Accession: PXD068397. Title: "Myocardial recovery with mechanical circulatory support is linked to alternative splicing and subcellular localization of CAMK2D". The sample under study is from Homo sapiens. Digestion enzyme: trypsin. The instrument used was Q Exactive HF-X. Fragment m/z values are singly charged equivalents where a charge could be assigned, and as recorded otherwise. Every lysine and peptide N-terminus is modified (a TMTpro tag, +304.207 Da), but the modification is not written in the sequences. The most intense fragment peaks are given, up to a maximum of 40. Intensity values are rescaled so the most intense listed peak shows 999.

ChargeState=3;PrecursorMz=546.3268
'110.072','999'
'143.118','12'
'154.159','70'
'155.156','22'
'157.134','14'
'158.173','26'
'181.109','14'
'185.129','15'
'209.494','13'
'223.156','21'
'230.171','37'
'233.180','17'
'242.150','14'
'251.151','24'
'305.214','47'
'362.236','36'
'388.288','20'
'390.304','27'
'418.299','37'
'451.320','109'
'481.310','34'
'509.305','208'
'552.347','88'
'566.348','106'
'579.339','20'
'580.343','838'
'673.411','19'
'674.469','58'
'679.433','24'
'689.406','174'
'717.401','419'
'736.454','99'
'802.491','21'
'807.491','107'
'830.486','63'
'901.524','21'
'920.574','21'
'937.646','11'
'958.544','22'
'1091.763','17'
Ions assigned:
m/z 451.32: y(1) +K
m/z 566.35: y(2) +D
m/z 679.43: y(3) +L
m/z 736.45: y(4) +G
m/z 807.49: y(5) +A
m/z 920.57: y(6) +L
m/z 362.24: b(1) +G
m/z 509.31: b(2) +F
m/z 580.34: b(3) +A
m/z 717.40: b(4) +H
m/z 830.49: b(5) +L
m/z 901.52: b(6) +A
m/z 958.54: b(7) +G
m/z 481.31: a(2)
m/z 552.35: a(3)
m/z 689.41: a(4)
m/z 802.49: a(5)
m/z 157.13: internal-LA-CO
m/z 185.13: internal-LA
m/z 223.16: internal-HL-CO
m/z 242.15: internal-LAG
m/z 251.15: internal-HL
m/z 110.07: immonium H
m/z 305.21: whole tag
Possible sequences: {"GFAHLAGLDK": "very strong"}
PTMs: only the fixed ones | Chemical formula: C63[13C]14H123N15[15N]4O19 | Bond coverage: 9 of 9 | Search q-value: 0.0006 | Protein: NADH dehydrogenase [ubiquinone] iron-sulfur protein 2, mitochondrial (NDUFS2, O75306) | Position in protein: 428-437 | Protein's organism: Homo sapiens | Neutral mass: 1635.959 Da | Stretches of unproven order: none